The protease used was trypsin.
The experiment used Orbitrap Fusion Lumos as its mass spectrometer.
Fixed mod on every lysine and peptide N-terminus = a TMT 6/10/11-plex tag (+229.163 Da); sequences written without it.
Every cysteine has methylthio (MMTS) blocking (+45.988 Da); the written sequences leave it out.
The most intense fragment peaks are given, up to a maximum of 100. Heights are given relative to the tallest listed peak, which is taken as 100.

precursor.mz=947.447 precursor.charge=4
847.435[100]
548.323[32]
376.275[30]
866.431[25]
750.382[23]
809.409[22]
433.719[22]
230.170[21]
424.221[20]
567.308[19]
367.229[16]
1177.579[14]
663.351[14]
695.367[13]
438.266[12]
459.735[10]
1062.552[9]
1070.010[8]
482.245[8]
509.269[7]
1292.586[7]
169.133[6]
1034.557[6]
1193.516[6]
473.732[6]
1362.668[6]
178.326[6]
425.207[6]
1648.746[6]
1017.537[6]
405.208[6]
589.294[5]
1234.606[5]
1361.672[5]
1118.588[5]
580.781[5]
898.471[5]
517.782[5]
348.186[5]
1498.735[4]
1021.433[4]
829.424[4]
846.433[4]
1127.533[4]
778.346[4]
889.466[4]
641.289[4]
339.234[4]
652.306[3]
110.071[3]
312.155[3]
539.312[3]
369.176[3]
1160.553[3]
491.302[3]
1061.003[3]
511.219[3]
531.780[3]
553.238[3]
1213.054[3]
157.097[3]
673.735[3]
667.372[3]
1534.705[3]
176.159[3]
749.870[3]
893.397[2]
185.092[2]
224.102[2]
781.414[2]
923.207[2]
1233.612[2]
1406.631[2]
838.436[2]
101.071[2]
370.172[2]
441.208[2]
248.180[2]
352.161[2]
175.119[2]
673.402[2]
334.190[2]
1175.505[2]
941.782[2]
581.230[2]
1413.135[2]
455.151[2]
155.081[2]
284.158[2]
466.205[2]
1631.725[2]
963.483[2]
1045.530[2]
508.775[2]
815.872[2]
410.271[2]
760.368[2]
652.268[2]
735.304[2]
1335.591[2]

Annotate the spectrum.
y1 (376.275), y2 (491.302), y3 (548.323), y4 (663.351), y5 (750.382), y6 (847.435), y6²⁺ (424.221), y8 (1017.537), y8²⁺ (509.269), y9 (1118.588), y10 (1233.612), y12 (1361.672), y13 (1498.735), y13²⁺ (749.870), y20²⁺ (1070.010), y23²⁺ (1213.054), b1 (367.229), b2 (438.266), b3 (567.308), b3²⁺ (284.158), b4 (695.367), b4²⁺ (348.186), b5 (809.409), b5²⁺ (405.208), b6 (866.431), b6²⁺ (433.719), b7 (963.483), b7²⁺ (482.245), b8 (1062.552), b8²⁺ (531.780), b9 (1177.579), b9²⁺ (589.294), b10 (1234.606), b11 (1362.668), b13 (1534.705), b14 (1648.746), y6-H2O (829.424), y20-H2O²⁺ (1061.003), b6-NH3²⁺ (425.207), b7-NH3²⁺ (473.732), b8-NH3 (1045.530), b9-NH3 (1160.553), b9-NH3²⁺ (580.781), b14-NH3 (1631.725), b14-H2O²⁺ (815.872), b16-NH3²⁺ (893.397), a1 (339.234), a2 (410.271), a3 (539.312), a4 (667.372), a5 (781.414), a6 (838.436), a8 (1034.557), int. GP (155.081), int. PS-CO (157.097), int. PS (185.092), int. PVD (312.155), int. GPVD (369.176), int. PGSQ (370.172), int. PGSQA (441.208), imm Q (101.071), imm H (110.071), intact tag (230.170)

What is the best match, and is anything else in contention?
HAEQNGPVDGQGDNPGSQAAEHGADTAVPSDGDK, 99%

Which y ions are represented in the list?
y1, y2, y3, y4, y5, y6, y8, y9, y10, y12, y13, y20 and y23.

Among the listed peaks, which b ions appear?
b1, b2, b3, b4, b5, b6, b7, b8, b9, b10, b11, b13 and b14.

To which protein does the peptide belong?
Heat shock 70 kDa protein 4 (Hspa4, Q61316), residues 800 to 833.

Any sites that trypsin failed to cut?
No site was missed.